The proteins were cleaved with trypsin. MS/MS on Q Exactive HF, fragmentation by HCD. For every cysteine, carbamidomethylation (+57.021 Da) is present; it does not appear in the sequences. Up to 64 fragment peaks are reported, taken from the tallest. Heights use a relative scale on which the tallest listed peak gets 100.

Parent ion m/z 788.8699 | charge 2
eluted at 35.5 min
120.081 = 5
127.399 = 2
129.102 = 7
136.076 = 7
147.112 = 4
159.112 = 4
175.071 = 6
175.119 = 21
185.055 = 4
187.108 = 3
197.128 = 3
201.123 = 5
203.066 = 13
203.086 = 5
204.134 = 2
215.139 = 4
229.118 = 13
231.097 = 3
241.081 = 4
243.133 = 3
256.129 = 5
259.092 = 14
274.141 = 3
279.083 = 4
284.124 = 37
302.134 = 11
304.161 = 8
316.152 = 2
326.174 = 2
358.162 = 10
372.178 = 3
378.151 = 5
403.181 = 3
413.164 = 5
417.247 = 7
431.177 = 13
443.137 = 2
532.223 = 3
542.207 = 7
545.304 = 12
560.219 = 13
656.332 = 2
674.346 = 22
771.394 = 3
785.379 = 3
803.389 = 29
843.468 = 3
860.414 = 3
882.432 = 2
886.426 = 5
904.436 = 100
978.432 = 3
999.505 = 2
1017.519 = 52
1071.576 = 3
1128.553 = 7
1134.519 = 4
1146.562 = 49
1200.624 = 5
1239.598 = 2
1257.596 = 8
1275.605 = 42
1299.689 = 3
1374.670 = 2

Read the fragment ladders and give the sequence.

With a charge of 2+, the precursor at m/z 788.8699 amounts to 1575.725 Da as a neutral molecule.

y ions in order from the C-terminus, measured from water plus a proton (19.018):
y1 175.119: +156.101 = R
y2 304.161: +129.042 = E
y3 417.247: +113.086 = L/I
y4 545.304: +128.057 = Q
y5 674.346: +129.042 = E
y6 803.389: +129.043 = E
y7 904.436: +101.047 = T
y8 1017.519: +113.083 = L/I
y9 1146.562: +129.043 = E
y10 1275.605: +129.043 = E
y11 1374.670: +99.065 = V
Subtract the last y ion from the whole peptide (MH+): 202.06 = a gap that fits A + M, or D + S (order open)

b series (read from the N-terminus; start 1.007, a proton):
b2 203.066: +202.059 = a gap that fits A + M, or D + S (order open)
b3 302.134: +99.068 = V
b4 431.177: +129.043 = E
b5 560.219: +129.042 = E

Partial sequence: <gap 202.059>VEELTEEQLER. I and L are not distinguished.

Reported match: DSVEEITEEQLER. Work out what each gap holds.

The gap of 202.059 is DS, calculated 202.059.
Peptide mass: 1575.726 Da (calculated).

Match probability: 99%
Fragment annotation: 904.436 y7; 1017.519 y8; 1146.562 y9; 1275.605 y10; 284.124 b3-18; 803.389 y6; 674.346 y5; 175.119 y1; 259.092 internal-EE; 560.219 b5; 229.118 internal-VE; 431.177 b4; 203.066 b2; 545.304 y4; 302.134 b3; 358.162 internal-VEE; 1257.596 y10-18; 304.161 y2; 542.207 b5-18; 417.247 y3; 1128.553 y9-18; 175.071 a2; 201.123 internal-VE-28; 886.426 y7-18; 413.164 b4-18; 241.081 internal-EE-18; 185.055 b2-18; 215.139 internal-IT; 159.112 internal-SV-28; 231.097 internal-TE; 372.178 internal-EEI; 274.141 a3; 187.108 internal-SV; 532.223 a5; 243.133 internal-EI; 785.379 y6-18; 403.181 a4; 197.128 internal-IT-18; 999.505 y8-18; 656.332 y5-18; 1374.670 y11; 316.152 internal-SVE